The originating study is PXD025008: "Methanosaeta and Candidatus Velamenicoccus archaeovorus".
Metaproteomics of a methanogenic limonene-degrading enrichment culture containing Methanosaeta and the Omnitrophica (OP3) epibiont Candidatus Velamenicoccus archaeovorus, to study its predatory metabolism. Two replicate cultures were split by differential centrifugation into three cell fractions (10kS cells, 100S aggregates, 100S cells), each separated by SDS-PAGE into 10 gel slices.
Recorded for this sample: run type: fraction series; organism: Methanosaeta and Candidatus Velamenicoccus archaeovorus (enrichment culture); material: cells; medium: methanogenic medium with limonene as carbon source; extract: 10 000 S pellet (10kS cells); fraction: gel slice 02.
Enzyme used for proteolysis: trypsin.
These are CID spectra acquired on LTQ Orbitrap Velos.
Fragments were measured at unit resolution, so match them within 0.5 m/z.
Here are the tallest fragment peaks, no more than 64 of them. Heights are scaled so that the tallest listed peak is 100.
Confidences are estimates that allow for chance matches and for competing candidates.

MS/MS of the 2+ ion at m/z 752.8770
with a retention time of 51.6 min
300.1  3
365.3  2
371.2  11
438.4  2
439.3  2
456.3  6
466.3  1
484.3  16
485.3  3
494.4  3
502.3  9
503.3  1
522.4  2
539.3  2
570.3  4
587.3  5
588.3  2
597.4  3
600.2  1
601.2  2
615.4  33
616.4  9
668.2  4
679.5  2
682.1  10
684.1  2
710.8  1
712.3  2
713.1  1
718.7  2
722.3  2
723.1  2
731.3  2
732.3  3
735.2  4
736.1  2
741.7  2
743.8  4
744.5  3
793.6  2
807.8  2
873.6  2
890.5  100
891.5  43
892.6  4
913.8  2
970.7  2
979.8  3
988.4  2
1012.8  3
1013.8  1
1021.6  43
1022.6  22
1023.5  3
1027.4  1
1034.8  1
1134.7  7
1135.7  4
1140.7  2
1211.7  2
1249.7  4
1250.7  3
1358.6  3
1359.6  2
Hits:
- AALDIMPNNAEAFK (confidence 0.99)
PTMs: none | Elemental formula: C66H105N17O21S | Calculated mass: 1503.7392 Da | Matched intensity: 80% | Order taken from the database: P7-A10, A12-F13
Explained peaks: 890.5 -> y8, 1021.6 -> y9, 891.5 -> y8+i, 615.4 -> b6, 1022.6 -> y9+i, 484.3 -> b5, 371.2 -> b4, 682.1 -> y12(2+), 616.4 -> b6+i, 502.3 -> y9-H2O(2+), 1134.7 -> y10, 456.3 -> a5, 587.3 -> a6, 1135.7 -> y10+i, 1249.7 -> y11, 597.4 -> b6-H2O, 1358.6 -> b13, 485.3 -> b5+i, 1250.7 -> y11+i, 494.4 -> y4, 1359.6 -> b13+i, 1140.7 -> b11, 365.3 -> y3, 466.3 -> b5-H2O